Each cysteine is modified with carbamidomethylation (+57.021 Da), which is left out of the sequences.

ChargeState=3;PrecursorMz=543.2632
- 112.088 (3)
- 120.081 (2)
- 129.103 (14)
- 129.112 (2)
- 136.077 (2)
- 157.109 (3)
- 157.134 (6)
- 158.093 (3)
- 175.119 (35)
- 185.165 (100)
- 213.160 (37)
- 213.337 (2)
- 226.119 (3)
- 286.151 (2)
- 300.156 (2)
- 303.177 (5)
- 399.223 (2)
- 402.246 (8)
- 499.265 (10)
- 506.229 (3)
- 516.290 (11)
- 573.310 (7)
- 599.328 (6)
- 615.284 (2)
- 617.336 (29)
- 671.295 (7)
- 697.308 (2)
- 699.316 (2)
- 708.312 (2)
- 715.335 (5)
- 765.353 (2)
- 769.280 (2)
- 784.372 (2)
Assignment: VLADKFPSDTNVQR, carrying a calcium ion in place of two protons (+37.947 Da) at an undetermined site
Conf.: probable
Precursor neutral mass: 1626.768 Da
Fragment annotation: 112.088 is immonium R-NH3; 120.081 is immonium F; 129.112 is immonium R; 157.109 is y1-H2O; 158.093 is y1-NH3; 175.119 is y1; 185.165 is a2; 213.160 is b2; 286.151 is y2-NH3; 300.156 is internal LAD; 303.177 is y2; 399.223 is b4; 402.246 is y3; 499.265 is y4-NH3; 506.229 is b9++; 516.290 is y4; 599.328 is y5-H2O; 615.284 is y10++; 617.336 is y5; 699.316 is y12-H2O++; 708.312 is y12++

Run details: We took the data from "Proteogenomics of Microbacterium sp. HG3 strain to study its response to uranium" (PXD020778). Sample species: Microbacterium sp. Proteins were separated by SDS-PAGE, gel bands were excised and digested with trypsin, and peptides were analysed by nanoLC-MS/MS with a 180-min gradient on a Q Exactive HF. Sample details: strain: HG3. enzyme=trypsin. Measured on Q Exactive HF.